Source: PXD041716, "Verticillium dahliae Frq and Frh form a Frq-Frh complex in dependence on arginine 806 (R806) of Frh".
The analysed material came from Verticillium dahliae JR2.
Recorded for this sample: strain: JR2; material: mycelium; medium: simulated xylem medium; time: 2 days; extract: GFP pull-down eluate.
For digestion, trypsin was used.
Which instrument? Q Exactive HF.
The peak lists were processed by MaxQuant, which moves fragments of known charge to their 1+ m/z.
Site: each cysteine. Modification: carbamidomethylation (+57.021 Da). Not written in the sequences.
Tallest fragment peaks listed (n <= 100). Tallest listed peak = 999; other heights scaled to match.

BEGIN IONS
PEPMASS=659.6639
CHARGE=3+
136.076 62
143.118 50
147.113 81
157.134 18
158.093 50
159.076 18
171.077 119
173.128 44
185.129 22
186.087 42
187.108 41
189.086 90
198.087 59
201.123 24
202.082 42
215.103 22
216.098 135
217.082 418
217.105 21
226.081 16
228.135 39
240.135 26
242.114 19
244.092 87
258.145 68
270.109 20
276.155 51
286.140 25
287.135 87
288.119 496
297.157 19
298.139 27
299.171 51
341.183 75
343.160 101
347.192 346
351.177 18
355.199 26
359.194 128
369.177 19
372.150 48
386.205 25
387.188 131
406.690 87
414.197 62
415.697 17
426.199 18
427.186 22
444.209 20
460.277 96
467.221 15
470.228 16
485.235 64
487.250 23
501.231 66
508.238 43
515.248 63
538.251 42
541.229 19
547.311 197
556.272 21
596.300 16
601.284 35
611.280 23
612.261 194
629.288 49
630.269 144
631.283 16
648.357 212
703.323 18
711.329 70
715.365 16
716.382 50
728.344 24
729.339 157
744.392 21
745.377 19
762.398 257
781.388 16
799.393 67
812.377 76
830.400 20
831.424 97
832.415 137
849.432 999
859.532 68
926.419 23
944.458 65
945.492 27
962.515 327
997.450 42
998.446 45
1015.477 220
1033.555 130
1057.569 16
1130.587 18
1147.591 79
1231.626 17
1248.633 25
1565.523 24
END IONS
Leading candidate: TDAVQDVTNALSNTSIAEK, 99%
Explained intensity: 81%; Backbone bonds with an ion: 17 of 18; Source protein: RRM domain-containing protein (BJF96_g2511, A0A2J8FCL4); Precursor neutral mass: 1975.970 Da; Peptide ends: one end was not made by the enzyme; Order not shown by the fragments: T1-D2
Peak identities: y8+ at 849.43 | b3+ at 288.12 | b2+ at 217.08 | y3+ at 347.19 | y9+ at 962.52 | y7+ at 762.40 | b10+ at 1015.48 | y6+ at 648.36 | y5+ at 547.31 | b6-H2O+ at 612.26 | b7+ at 729.34 | b6+ at 630.27 | y8-NH3+ at 832.42 | internal TN at 216.10 | b4+ at 387.19 | y10+ at 1033.56 | a4+ at 359.19 | internal VQD at 343.16 | y8-H2O+ at 831.42 | y4+ at 460.28 | a2+ at 189.09 | internal TNA at 287.14 | internal QD at 244.09 | y1+ at 147.11 | y11+ at 1147.59 | b8-H2O+ at 812.38 | b7-H2O+ at 711.33 | y2-H2O+ at 258.15 | b5+ at 515.25 | internal DAVQ at 414.20 | internal TN-H2O at 198.09 | internal AVQ at 299.17 | y2+ at 276.16 | internal NA-CO at 158.09 | b10-NH3+ at 998.45 | internal VT-CO at 173.13 | internal SN at 202.08 | b10-H2O+ at 997.45 | internal NA at 186.09 | internal DV-CO at 187.11 | internal VQ at 228.14 | y9-NH3+ at 945.49 | internal VTNA at 386.21 | y12+ at 1248.63 | internal DAV at 286.14 | internal VT at 201.12 | b9-H2O+ at 926.42 | a5+ at 487.25 | internal DV at 215.10 | internal AL at 185.13 | y7-H2O+ at 744.39 | b8+ at 830.40 | internal QDVT at 444.21 | b3-H2O+ at 270.11 | b4-H2O+ at 369.18 | y7-NH3+ at 745.38 | internal AL-CO at 157.13 | y12-NH3+ at 1231.63